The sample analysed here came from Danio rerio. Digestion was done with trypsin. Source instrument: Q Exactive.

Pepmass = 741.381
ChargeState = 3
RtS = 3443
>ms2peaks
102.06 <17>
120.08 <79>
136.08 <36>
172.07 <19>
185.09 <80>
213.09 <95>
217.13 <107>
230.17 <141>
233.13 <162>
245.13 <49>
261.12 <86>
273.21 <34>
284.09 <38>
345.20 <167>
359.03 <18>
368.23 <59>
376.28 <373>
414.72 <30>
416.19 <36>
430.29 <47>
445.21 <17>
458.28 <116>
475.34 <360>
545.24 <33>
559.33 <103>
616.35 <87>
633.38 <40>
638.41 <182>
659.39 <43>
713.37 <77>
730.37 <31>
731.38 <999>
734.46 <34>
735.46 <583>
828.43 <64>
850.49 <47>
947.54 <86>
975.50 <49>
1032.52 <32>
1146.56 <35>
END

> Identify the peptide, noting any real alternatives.
(+229.16)-DLTGDPFGNEPDPYVK(+229.16) (prob. 0.99)

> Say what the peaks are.
y1 376.28; y2 475.34; y3 638.41; y4 735.46; y4^2+ 368.23; y5 850.49; y6 947.54; b1 345.20; b2 458.28; b3 559.33; b4 616.35; b5 731.38; b6 828.43; b7 975.50; b8 1032.52; b9 1146.56; b5-H2O 713.37; a2 430.29; int(GN) 172.07; int(DP-CO) 185.09; int(DP) 213.09; int(PF-CO) 217.13; int(PY-CO) 233.13; int(PF) 245.13; int(PY) 261.12; int(PFGN) 416.19; int(PFGNE) 545.24; immonium E 102.06; immonium F 120.08; immonium Y 136.08; intact tag 230.17

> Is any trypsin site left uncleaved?
Zero.

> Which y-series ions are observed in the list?
y1, y2, y3, y4, y5 and y6.

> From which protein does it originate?
Novel protein (si:ch211-240l19.8, Q5RI57), residues 37 to 52.